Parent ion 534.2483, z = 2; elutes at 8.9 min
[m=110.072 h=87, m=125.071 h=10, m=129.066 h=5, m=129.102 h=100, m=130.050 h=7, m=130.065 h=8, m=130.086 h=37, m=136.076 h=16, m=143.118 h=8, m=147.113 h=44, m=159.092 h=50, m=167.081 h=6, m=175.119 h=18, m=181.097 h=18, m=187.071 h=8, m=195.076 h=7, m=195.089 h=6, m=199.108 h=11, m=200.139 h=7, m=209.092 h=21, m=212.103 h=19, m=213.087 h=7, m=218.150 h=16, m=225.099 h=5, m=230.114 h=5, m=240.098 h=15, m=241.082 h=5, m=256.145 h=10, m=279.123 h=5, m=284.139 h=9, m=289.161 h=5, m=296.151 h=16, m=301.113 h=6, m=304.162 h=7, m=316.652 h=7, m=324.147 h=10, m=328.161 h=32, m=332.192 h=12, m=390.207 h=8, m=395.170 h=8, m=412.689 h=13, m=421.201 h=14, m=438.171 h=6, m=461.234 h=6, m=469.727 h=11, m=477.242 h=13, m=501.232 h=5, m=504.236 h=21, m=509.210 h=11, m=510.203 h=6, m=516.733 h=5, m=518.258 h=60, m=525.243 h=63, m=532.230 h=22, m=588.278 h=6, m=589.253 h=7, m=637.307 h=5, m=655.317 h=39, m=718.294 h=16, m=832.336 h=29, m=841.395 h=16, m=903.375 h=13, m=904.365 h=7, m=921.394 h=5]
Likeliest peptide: EPWHGENAK - near certain, 99%
Precursor error: -1.1 ppm
Intensity explained: 76%
Bonds covered: 8 of 8
Source protein: Semenogelin-1 (SEMG1, P04279)
Protein positions: 396-404
Species: Homo sapiens
Stretches of unproven order: none
Peak annotations: 110.072 = imm(H); 129.102 = y_1-H2O; 130.086 = y_1-NH3; 147.113 = y_1; 159.092 = imm(W); 187.071 = int GE; 195.089 = int HG; 199.108 = a_2; 200.139 = y_2-H2O; 209.092 = b_2-H2O; 218.150 = y_2; 256.145 = int PW-CO; 284.139 = int PW; 296.151 = int WH-CO; 301.113 = int GEN; 324.147 = int WH; 328.161 = y_6^2; 332.192 = y_3; 395.170 = b_3-H2O; 412.689 = y_7-NH3^2; 421.201 = y_7^2; 438.171 = int HGEN; 461.234 = y_4; 469.727 = y_8^2; 501.232 = y_5-NH3; 518.258 = y_5; 525.243 = precursor-H2O^2; 532.230 = b_4-H2O; 589.253 = b_5-H2O; 637.307 = y_6-H2O; 655.317 = y_6; 718.294 = b_6-H2O; 832.336 = b_7-H2O; 841.395 = y_7; 903.375 = b_8-H2O; 904.365 = b_8-NH3

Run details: The sample was obtained from Homo sapiens. Sample conditions: material: seminal plasma. Fragmented by HCD.